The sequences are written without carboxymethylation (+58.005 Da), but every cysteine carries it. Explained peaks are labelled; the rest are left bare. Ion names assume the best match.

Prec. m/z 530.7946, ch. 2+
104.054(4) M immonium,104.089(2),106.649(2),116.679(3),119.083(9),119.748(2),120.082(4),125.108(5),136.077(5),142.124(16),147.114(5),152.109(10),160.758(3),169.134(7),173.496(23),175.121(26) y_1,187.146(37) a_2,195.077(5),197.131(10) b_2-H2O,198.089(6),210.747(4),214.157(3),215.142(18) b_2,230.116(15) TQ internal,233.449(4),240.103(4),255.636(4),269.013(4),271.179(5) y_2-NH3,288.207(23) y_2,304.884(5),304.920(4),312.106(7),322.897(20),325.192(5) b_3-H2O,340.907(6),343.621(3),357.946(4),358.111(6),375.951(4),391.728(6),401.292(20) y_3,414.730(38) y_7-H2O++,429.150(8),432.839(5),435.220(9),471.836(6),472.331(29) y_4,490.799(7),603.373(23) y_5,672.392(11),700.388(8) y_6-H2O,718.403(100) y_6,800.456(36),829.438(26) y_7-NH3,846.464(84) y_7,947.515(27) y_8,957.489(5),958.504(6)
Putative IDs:
#1 LTQS[Formyl]MAIIR, 0.90
Precursor error: -0.0 ppm
Bonds covered: 8 of 8
Species: Schistosoma japonicum
Neutral mass: 1059.575 Da
Order not shown by the fragments: none

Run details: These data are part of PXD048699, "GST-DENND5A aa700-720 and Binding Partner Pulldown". Species: Rattus norvegicus. Proteolytic enzyme: trypsin. Acquired on Orbitrap Fusion.